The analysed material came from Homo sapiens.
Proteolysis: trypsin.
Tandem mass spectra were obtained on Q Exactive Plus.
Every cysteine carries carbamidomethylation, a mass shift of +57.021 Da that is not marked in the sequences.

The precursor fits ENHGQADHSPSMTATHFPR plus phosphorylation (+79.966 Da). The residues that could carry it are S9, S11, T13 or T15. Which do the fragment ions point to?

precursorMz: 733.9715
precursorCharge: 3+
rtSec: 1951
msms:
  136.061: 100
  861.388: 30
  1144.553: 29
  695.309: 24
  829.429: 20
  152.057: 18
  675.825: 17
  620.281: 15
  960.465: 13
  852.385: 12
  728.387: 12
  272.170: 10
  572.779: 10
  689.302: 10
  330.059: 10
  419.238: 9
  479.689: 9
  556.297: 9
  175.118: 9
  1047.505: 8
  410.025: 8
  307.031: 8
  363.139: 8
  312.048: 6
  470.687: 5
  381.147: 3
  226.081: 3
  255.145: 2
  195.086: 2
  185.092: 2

S9 carries the modification: ENHGQADHS[Phospho]PSMTATHFPR. Supporting ion data: y10^2 at 572.779, y9 at 1047.505 and y10 at 1144.553. Fit: S9, not S11. The observation of y7 at 829.429, y8 at 960.465 and y10 at 1144.553 is consistent with S9 and inconsistent with T13. For y7 at 829.429, y8 at 960.465 and y10 at 1144.553, S9 gives a match and placement on T15 gives none.

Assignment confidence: 0.99
Labelled peaks: 175.118: y1; 185.092: int PS; 195.086: int HG; 226.081: b2-18; 255.145: y2-17; 272.170: y2; 363.139: b3-18; 381.147: b3; 419.238: y3; 479.689: b9-98^2; 556.297: y4; 572.779: y10^2; 675.825: y12-98^2; 728.387: y6; 829.429: y7; 861.388: y16-98^2; 960.465: y8; 1047.505: y9; 1144.553: y10